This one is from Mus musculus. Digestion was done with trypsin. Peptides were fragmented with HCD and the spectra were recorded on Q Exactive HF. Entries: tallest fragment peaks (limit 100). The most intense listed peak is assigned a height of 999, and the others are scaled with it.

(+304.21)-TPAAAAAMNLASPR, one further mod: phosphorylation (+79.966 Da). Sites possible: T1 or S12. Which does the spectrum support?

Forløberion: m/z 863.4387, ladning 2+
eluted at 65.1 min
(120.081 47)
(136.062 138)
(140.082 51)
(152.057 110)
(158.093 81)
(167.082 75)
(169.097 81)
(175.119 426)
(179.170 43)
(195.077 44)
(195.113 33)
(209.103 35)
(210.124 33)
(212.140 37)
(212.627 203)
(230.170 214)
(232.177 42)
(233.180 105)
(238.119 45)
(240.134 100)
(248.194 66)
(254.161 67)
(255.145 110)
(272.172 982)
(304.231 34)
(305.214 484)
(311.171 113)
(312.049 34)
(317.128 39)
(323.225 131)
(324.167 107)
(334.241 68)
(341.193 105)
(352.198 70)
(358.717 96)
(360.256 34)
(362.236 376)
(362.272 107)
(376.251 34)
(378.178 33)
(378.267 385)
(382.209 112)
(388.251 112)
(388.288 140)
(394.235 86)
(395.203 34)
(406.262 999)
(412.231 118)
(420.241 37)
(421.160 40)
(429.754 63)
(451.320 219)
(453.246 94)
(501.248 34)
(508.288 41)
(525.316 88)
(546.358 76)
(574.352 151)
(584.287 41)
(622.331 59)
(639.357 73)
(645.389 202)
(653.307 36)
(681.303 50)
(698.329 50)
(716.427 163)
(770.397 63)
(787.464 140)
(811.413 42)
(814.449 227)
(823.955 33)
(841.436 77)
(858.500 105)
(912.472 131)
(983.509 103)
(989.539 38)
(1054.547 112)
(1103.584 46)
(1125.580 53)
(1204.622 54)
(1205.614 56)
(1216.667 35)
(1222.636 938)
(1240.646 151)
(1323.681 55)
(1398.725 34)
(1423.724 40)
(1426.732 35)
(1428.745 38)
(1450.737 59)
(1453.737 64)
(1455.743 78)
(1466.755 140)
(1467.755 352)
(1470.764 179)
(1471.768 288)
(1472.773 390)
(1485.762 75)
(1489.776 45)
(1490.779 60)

Modification site S12, peptide (+304.21)-TPAAAAAMNLAS(+79.97)PR. When tested against b_1 at 406.262, b_4 at 645.389 and b_5 at 716.427, the placement at S12 holds and the placement at T1 does not.

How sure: 99%
Identified fragments: 175.119: y_1, 272.172: y_2, 406.262: b_1, 574.352: b_3, 645.389: b_4, 716.427: b_5, 787.464: b_6, 858.500: b_7, 989.539: b_8, 1103.584: b_9, 1216.667: b_10, 158.093: y_1-NH3, 254.161: y_2-H2O, 255.145: y_2-NH3, 341.193: y_3-H3PO4, 421.160: y_3-H2O, 412.231: y_4-H3PO4, 525.316: y_5-H3PO4, 639.357: y_6-H3PO4, 770.397: y_7-H3PO4, 841.436: y_8-H3PO4, 912.472: y_9-H3PO4, 983.509: y_10-H3PO4, 1054.547: y_11-H3PO4, 1125.580: y_12-H3PO4, 1222.636: y_13-H3PO4, 378.267: a_1, 546.358: a_3, 814.449: precursor-H3PO4++, 169.097: int(PA), 240.134: int(PAA), 311.171: int(PAAA), 317.128: int(AMN), 382.209: int(PAAAA), 453.246: int(PAAAAA), 305.214: intact tag